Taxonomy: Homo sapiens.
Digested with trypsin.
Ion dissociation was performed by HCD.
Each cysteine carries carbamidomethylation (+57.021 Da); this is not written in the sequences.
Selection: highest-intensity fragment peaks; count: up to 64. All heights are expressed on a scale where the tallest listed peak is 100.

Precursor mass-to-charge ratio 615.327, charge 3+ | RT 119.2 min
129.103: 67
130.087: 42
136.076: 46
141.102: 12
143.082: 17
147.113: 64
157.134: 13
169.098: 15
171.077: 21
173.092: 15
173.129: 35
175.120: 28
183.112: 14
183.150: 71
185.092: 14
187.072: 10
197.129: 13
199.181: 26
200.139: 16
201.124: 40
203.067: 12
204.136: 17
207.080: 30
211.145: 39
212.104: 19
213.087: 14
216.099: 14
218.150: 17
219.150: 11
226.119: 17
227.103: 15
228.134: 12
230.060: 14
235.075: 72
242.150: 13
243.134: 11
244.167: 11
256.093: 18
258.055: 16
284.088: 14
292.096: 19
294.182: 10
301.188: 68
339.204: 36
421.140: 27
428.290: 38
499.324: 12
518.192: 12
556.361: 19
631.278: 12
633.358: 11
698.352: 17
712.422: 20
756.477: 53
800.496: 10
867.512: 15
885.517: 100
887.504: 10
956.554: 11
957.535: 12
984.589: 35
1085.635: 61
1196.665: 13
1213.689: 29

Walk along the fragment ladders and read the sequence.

The precursor appears at m/z 615.327 with charge 3+; its neutral mass is 1842.959 Da.

y series read C-terminus first; origin at water plus a proton (19.018):
y1 147.113: +128.095 = K
y2 204.136: +57.023 = G
y3 301.188: +97.052 = P
y5 556.361: +255.173 = a gap (could be R + V, in either order)
y7 756.477: +200.116 = a gap (could be L/I + S, or T + V, in either order)
y8 885.517: +129.040 = E
y9 984.589: +99.072 = V
y10 1085.635: +101.046 = T
y11 1213.689: +128.054 = Q
Gap between the last y ion and the whole peptide (MH+): 630.28 = a stretch of undetermined residues

We read the b series from the N-terminus, starting from a proton (1.007):
b2 235.075: +234.068 = a gap (could be M(+15.99) + S, in either order)
b3 292.096: +57.021 = G
b4 421.140: +129.044 = E
b5 518.192: +97.052 = P
b6 631.278: +113.086 = L/I

Sequence with mass gaps: [234.068]GEPLQTVE[200.116][255.173]PGK. Mass does not tell L from I, so L stands for either.

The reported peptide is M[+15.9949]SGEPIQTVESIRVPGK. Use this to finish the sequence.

The gap of 234.068 is M[+15.9949]S, calculated 234.067.
The gap of 200.116 is SI, calculated 200.116.
The gap of 255.173 is RV, calculated 255.170.
The whole peptide comes to 1842.951 Da, against 1842.959 measured.

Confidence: 0.99
Assigned peaks: 147.113 (y(1)) | 204.136 (y(2)) | 301.188 (y(3)) | 556.361 (y(5)) | 756.477 (y(7)) | 885.517 (y(8)) | 984.589 (y(9)) | 1085.635 (y(10)) | 1213.689 (y(11)) | 712.422 (y(13)^2+) | 235.075 (b(2)) | 292.096 (b(3)) | 421.140 (b(4)) | 518.192 (b(5)) | 631.278 (b(6)) | 129.103 (y(1)-18) | 130.087 (y(1)-17) | 867.512 (y(8)-18) | 1196.665 (y(11)-17) | 171.077 (b(2)-64) | 207.080 (a(2)) | 173.129 (internal TV-28) | 183.112 (internal TV-18) | 183.150 (internal PI-28) | 187.072 (internal GE) | 197.129 (internal VP) | 201.124 (internal TV) | 211.145 (internal PI) | 227.103 (internal EP) | 242.150 (internal IQ) | 339.204 (internal PIQ)